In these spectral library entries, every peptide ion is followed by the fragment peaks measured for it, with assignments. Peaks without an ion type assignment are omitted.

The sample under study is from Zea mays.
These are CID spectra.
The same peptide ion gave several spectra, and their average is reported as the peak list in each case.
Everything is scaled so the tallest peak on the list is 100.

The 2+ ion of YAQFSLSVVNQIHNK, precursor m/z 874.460
363.16 61 b3
398.21 41 y3
482.23 21 a4
510.23 28 b4
511.29 30 y4
579.25 19 b5-H2O
597.26 25 b5
639.35 20 y5
682.35 12 a6
692.33 31 b6-H2O
693.37 22 y12++
710.34 23 b6
748.40 18 y13-H2O++
748.89 30 y13-NH3++
753.39 67 y6
757.40 42 y13++
779.36 14 b7-H2O
792.92 21 y14++
797.37 21 b7
852.46 84 y7
865.44 17 precursor-H2O++
865.94 39 precursor-NH3++
878.42 12 b8-H2O
951.52 40 y8
1038.56 100 y9
1151.64 25 y10
1238.67 42 y11
1385.73 15 y12
1386.75 16 y12 M+1
Posterior probability: 99%

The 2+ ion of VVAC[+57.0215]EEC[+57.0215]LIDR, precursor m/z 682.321
270.18 8 b3
290.14 9 y2
331.14 10 int(VAC[+57.0215])
361.11 6 int(AC[+57.0215]E)
403.22 13 y3
460.18 7 int(VAC[+57.0215]E)
516.31 13 y4
538.72 6 y8-H2O++
547.72 25 y8++
559.25 7 b5
574.23 8 y9-H2O++
583.24 26 y9++
583.75 15 y9++ M+1
673.80 5 precursor-NH3++
676.34 45 y5
805.37 50 y6
916.40 7 y7-H2O
934.41 76 y7
1094.45 52 y8
1165.48 100 y9
1264.56 8 y10
Posterior probability: 99%

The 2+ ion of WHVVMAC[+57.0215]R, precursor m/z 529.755
209.13 3 int(HV-CO)
237.13 3 int(HV)
296.15 5 a2
318.12 5 y2-NH3
324.14 31 b2
389.15 4 y3-NH3
406.18 6 y3
423.21 15 b3
436.71 25 y7++
520.19 3 y4-NH3
521.23 34 precursor-NH3++
522.27 3 b4
537.22 18 y4
619.26 3 y5-NH3
636.29 69 y5
718.33 3 y6-NH3
724.35 2 b6
735.35 100 y6
872.41 13 y7
Posterior probability: 99%